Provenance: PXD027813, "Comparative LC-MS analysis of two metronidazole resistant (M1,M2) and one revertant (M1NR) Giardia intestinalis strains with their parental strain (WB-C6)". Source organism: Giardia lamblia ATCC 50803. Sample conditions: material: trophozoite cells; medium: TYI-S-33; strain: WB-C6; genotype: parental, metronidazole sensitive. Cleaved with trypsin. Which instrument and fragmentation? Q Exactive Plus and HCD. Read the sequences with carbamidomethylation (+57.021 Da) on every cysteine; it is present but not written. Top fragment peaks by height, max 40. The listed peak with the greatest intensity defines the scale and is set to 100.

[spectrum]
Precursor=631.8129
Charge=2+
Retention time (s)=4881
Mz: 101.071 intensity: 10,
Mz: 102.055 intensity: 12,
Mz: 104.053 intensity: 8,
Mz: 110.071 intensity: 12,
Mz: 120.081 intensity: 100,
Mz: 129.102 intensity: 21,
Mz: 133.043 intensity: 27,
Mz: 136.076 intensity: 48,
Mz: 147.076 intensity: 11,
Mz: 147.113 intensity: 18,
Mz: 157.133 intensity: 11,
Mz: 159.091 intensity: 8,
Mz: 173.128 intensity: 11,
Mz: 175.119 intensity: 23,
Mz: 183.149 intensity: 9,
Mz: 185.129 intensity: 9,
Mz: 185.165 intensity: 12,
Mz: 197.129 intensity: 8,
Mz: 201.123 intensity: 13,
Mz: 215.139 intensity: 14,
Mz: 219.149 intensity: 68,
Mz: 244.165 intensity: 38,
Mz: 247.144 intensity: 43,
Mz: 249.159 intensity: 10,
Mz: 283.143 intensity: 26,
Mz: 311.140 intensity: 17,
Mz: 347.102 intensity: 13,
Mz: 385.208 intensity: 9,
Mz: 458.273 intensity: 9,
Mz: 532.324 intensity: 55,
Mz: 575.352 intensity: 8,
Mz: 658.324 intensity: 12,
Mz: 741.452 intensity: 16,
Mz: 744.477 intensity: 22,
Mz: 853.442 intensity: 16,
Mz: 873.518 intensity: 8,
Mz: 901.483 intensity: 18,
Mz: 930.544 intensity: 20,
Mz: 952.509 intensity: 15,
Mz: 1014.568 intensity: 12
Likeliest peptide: GDCGELVPFLR
Confidence: 99%
Modified residues: only the fixed ones; Error: -1.0 ppm; Share of listed intensity explained: 34%; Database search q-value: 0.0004; From protein: Dynein heavy chain (GL50803_0094440, A0A644F4K5); Observed mass: 1261.611 Da
Fragment annotation: imm. F = 120.081, y4 = 532.324, imm. C(cam) = 133.043, y1 = 175.119, y6 = 744.477, y8 = 930.544, internal CGE = 347.102, imm. E = 102.055, y7 = 873.518